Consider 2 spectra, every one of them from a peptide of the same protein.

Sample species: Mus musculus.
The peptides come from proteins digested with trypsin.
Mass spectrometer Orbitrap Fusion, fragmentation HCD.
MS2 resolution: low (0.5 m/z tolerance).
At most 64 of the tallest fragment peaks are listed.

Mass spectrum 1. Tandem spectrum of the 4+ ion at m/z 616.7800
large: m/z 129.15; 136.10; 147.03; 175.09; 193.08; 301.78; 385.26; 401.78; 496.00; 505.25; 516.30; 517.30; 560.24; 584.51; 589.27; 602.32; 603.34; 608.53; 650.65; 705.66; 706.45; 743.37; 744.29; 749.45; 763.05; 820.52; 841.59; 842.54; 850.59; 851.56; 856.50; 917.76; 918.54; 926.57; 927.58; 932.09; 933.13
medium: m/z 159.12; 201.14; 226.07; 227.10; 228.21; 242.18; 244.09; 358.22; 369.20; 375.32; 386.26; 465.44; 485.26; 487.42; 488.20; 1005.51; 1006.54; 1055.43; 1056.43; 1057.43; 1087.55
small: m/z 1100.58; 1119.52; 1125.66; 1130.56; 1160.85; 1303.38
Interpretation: RIDMPPDDDWRQSSYPSQDR
Certainty: 99%
Lower-ranked matches: none in contention
Peak labels:
602.32 y5
516.30 b4
136.10 imm(Y)
301.78 y5^2
705.66 y11^2
385.26 b3
926.57 y15^2
841.59 b14-H2O^2
850.59 b14^2
129.15 a1
820.52 y13^2
932.09 b15^2
763.05 y12^2
505.25 y4
603.34 y5 13C
650.65 y16^3
175.09 y1
517.30 b4 13C
193.08 b3^2
159.12 imm(W)
488.20 y4-NH3 or a4
242.18 a2
386.26 b3 13C
1055.43 b9
1056.43 b9 13C

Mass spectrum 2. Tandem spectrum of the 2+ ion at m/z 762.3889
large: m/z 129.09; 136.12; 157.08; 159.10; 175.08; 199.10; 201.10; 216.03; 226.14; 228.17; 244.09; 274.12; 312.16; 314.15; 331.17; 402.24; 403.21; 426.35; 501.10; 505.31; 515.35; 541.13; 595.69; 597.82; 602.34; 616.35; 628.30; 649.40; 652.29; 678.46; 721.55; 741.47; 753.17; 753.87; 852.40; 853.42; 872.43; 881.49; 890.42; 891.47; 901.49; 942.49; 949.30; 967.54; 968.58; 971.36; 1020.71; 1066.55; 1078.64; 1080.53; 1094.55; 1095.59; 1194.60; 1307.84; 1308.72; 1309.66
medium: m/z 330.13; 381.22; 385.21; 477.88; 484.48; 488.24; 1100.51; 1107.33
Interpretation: ESLNIDSIFSKDR
Certainty: 99%
Lower-ranked matches: none in contention
Peak labels:
967.54 y8
852.40 y7
872.43 b8
175.08 y1
1194.60 y10
753.17 parent-H2O^2
968.58 y8 13C
157.08 y1-H2O
199.10 b2-H2O
652.29 y5
597.82 y10^2
1080.53 y9
853.42 y7 13C
505.31 y4
312.16 b3-H2O
1307.84 y11
488.24 y4-NH3
330.13 b3
484.48 y8^2

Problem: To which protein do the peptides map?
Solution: Ubiquitin carboxyl-terminal hydrolase 54 (Usp54, Q8BL06).